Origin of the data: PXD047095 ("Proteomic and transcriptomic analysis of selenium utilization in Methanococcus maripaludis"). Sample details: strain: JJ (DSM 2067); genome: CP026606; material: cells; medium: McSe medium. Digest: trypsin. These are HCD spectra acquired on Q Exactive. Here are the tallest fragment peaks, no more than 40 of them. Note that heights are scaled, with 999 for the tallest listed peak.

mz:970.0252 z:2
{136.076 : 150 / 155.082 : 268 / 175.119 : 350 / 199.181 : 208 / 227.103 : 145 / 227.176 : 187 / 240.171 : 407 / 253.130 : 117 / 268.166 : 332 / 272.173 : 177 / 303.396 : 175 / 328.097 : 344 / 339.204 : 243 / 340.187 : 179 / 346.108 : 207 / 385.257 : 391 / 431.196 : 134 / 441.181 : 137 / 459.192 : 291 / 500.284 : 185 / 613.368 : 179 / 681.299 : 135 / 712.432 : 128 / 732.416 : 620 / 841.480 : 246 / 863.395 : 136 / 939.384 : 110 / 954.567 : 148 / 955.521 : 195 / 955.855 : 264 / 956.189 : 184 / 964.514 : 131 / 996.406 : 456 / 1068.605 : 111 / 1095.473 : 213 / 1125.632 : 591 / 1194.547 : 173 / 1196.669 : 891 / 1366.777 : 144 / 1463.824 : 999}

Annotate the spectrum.
175.119 [y1 +R]; 272.173 [y2 +P]; 385.257 [y3 +L]; 500.284 [y4 +D]; 613.368 [y5 +I]; 712.432 [y6 +V]; 841.480 [y7 +E]; 954.567 [y8 +I]; 1068.605 [y9 +N]; 1125.632 [y10 +G]; 1196.669 [y11 +A]; 1366.777 [y13 +GI]; 1463.824 [y14 +P]; 732.416 [y14 2+]; 155.082 [internal PG]; 268.166 [internal LPG]; 339.204 [internal PGIA]

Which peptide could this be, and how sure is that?
C[+57.0215]TTLPGIAGNIEVIDLPR
Posterior probability: 0.99

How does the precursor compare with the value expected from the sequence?
By calculation the m/z is 970.0195, which means an error of +5.9 ppm.

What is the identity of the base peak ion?
Ion: y14. m/z: 1463.824. Corresponds to the last 14 residues (PGIAGNIEVIDLPR), charge 1+.